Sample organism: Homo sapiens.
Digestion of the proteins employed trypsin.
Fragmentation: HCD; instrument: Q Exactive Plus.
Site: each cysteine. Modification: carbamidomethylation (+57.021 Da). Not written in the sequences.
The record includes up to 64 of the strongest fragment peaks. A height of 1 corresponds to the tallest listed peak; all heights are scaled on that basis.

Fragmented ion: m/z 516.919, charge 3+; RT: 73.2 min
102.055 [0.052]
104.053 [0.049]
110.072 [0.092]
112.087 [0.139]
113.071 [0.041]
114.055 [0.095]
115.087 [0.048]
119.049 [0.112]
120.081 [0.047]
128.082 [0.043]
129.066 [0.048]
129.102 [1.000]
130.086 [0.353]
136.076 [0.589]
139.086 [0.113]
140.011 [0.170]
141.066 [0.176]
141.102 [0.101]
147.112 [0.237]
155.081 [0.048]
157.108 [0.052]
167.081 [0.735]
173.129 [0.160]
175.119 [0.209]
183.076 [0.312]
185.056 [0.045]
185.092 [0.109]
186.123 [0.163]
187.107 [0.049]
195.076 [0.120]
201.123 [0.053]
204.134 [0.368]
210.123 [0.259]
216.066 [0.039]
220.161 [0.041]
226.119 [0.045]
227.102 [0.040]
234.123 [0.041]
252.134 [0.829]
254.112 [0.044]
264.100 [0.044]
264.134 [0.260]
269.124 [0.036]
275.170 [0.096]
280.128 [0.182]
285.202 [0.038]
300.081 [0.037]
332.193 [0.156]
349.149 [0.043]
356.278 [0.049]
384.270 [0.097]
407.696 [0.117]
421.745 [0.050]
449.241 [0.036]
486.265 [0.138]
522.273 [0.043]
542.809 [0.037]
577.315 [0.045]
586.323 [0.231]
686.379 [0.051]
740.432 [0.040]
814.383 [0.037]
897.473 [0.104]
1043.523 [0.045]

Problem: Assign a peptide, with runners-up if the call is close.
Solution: [Acetyl]-AS[Phospho]PSLERPEKGAGK
Chance of being right: 99%

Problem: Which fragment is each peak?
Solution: imm(E) = 102.06 | imm(R-17) = 112.09 | b_1 = 114.06 | y_1-18 = 129.10 | y_1-17 = 130.09 | y_1 = 147.11 | b_2-98 = 183.08 | y_2-18 = 186.12 | y_2-17 = 187.11 | y_2 = 204.13 | y_3 = 275.17 | b_3-98 = 280.13 | y_4 = 332.19 | y_8^2 = 421.75 | y_9^2 = 486.27 | y_10^2 = 542.81 | y_11-18^2 = 577.32 | y_11^2 = 586.32 | y_7 = 686.38

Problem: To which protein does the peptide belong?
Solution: KRR1 small subunit processome component homolog (KRR1, Q13601), residues 2 to 15.

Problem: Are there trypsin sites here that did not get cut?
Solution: Count: 1. Location: after K10.

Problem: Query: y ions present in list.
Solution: y1, y2, y3, y4, y7, y8, y9, y10 and y11.